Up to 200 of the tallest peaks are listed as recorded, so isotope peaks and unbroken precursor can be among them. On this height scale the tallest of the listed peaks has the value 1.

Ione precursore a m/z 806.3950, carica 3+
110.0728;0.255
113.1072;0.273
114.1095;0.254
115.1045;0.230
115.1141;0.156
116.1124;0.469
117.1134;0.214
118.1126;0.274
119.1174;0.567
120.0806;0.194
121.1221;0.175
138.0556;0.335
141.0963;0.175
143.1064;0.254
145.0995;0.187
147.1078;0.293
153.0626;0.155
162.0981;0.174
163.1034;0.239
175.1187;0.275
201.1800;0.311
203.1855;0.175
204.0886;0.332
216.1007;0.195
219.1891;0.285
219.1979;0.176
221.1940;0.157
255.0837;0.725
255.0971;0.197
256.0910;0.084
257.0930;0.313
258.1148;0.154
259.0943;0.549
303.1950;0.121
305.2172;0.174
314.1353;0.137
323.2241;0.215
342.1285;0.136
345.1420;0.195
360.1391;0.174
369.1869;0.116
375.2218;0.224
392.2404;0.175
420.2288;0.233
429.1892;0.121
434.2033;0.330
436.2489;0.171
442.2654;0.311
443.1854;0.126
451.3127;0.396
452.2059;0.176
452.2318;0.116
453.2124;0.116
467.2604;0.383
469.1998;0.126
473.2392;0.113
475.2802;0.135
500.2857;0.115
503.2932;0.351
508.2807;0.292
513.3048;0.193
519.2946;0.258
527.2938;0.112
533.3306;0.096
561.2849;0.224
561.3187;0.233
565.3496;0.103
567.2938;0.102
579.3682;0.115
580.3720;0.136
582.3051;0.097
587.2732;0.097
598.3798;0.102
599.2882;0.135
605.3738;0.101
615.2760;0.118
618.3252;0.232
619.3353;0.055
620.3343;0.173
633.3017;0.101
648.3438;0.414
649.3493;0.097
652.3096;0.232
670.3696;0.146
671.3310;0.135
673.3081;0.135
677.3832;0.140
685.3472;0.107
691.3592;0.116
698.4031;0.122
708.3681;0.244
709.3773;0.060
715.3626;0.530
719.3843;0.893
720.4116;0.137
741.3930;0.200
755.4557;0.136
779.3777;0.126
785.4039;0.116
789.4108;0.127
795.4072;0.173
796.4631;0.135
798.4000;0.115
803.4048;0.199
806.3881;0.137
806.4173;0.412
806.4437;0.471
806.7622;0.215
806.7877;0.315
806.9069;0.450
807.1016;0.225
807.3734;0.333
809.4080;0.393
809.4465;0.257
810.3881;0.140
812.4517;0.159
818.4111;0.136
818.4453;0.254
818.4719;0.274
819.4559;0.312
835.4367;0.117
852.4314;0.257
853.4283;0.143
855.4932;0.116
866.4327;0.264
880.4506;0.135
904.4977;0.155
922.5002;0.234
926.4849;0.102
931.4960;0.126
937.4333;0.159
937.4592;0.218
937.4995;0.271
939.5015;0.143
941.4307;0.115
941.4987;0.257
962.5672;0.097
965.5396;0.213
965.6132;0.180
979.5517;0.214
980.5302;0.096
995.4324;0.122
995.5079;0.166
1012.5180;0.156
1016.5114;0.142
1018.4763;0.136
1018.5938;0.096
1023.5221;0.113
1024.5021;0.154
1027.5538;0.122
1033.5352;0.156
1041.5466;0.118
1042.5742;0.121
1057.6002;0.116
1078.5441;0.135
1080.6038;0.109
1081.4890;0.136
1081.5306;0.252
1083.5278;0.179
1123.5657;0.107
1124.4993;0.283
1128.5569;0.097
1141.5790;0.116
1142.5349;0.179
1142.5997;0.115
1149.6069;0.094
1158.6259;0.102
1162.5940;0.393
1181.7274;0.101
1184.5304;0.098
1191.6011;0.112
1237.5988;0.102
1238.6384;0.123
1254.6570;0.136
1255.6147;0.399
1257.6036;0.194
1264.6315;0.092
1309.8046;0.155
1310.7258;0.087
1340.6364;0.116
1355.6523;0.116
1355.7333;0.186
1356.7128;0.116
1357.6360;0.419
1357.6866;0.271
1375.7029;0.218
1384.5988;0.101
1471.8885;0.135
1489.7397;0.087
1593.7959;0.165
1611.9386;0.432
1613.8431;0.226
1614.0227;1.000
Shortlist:
1) (+304.21)-DVEAVSQESSGSGATFGESLR (99%)
Molecular formula: C93[13C]7H161N28[15N]O40
Mass error: -1.2 ppm
Intensity explained: 20%
Cleavages seen: 12 of 20
Interpreted peaks: 719.3843: b4, 119.1174: reporter ion, 116.1124: reporter ion, 648.3438: b3, 1255.6147: y13, 1162.5940: b8, 809.4080: y7, 175.1187: y1, 118.1126: reporter ion, 113.1072: reporter ion, 114.1095: reporter ion, 818.4453: b5, 1081.5306: y11, 708.3681: y6, 115.1045: reporter ion, 937.4592: y9, 117.1134: reporter ion, 121.1221: reporter ion, 392.2404: a1, 115.1141: reporter ion, 1033.5352: b7, 1024.5021: y10, 1016.5114: b7-NH3, 806.3881: precursor(3+), 880.4506: y8, 941.4307: y19-NH3(2+), 1237.5988: y13-H2O, 649.3493: b3 isotope, 709.3773: y6 isotope

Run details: This sample is of Arachis hypogaea origin. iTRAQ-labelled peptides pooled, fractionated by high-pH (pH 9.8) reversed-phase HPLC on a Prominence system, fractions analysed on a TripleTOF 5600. Experimental condition: run type: fraction series; material: shell; extract: high-pH reversed-phase peptide fraction; itraq channels: mixed treatment conditions. The peptides come from proteins digested with trypsin. These spectra were measured on TripleTOF 5600.